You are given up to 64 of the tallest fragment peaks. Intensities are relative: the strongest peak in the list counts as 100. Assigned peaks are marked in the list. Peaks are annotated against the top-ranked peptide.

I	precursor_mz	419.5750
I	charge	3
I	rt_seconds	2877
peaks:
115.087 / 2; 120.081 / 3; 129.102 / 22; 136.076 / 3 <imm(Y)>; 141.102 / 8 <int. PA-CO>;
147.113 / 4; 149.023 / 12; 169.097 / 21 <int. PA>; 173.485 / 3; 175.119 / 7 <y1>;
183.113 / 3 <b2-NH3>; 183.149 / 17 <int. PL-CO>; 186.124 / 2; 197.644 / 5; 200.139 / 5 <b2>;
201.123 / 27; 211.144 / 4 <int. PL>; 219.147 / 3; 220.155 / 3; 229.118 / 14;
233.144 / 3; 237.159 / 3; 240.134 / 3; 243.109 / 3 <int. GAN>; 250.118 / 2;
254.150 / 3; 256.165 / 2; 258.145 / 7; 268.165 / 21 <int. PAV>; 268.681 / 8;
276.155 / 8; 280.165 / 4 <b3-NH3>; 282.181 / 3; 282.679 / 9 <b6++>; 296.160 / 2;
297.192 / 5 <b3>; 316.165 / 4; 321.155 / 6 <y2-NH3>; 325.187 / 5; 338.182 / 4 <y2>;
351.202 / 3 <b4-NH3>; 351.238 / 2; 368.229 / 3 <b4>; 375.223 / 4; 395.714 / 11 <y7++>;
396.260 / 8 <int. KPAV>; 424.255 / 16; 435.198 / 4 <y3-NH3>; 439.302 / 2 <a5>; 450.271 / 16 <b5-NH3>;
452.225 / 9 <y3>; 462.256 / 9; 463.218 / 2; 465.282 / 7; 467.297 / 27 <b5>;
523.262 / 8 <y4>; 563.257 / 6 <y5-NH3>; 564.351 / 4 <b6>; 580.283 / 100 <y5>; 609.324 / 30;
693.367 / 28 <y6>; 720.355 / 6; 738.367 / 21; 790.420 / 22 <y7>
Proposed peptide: AKPAVPLGANYR (confidence 98%)
Modifications: none
Bonds covered: 10 of 11
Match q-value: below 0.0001
Residues whose order the peaks leave open: A1-K2

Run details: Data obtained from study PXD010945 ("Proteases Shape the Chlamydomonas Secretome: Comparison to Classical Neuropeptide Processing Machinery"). organism=Chlamydomonas reinhardtii. The sample: material: soluble secretome of mating gametes; extract: SDS-PAGE gel slice, tryptic digest. The enzyme used for digestion was trypsin. Recorded on Orbitrap Fusion.